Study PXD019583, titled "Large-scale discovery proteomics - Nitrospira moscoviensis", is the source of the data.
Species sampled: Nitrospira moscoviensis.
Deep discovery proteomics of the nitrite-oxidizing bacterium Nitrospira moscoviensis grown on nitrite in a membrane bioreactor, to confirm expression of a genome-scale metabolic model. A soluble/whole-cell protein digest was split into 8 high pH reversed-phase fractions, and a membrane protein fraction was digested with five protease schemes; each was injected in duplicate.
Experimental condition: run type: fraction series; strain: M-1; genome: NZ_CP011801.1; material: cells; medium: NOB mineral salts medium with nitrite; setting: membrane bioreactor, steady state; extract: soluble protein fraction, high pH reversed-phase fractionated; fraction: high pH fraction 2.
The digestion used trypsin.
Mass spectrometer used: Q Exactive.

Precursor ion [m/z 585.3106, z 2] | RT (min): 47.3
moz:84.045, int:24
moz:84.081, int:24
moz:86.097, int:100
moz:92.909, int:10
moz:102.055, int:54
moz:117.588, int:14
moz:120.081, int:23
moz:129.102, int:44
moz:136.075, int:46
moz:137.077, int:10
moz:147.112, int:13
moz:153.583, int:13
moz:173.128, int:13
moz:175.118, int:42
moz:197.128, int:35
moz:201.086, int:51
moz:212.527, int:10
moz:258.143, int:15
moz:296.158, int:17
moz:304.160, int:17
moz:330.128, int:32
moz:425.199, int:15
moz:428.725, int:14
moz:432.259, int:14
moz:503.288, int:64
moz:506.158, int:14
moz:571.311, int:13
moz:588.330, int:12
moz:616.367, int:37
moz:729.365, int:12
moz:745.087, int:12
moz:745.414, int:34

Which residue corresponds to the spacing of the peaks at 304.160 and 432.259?
The residue mass of lysine (K) is 128.095, which matches the gap of 128.099.

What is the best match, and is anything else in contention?
[-17.0265]-QIAEEIAKER (confidence 99%)

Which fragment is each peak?
- a1, 84.045
- imm K-NH3, 84.081
- imm L/I, 86.097
- imm E, 102.055
- y1, 175.118
- a2, 197.128
- internal AE, 201.086
- internal KE, 258.143
- b3, 296.158
- y2, 304.160
- internal AEE, 330.128
- b4, 425.199
- y7-H2O^2, 428.725
- y3, 432.259
- y4, 503.288
- y5, 616.367
- y6, 745.414

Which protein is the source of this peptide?
Light-independent protochlorophyllide reductase subunit B-like C-terminal domain-containing protein (NITMOv2_0362, A0A0K2G763), residues 108 to 117.

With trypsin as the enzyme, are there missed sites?
Yes, 1; the enzyme did not cut after K8.

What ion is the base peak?
The peak at m/z 86.097 belongs to imm L/I, i.e. the immonium ion of leucine or isoleucine.

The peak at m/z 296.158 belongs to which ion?
m/z 296.158 corresponds to b3, i.e. the first 3 residues (QIA), charge 1+.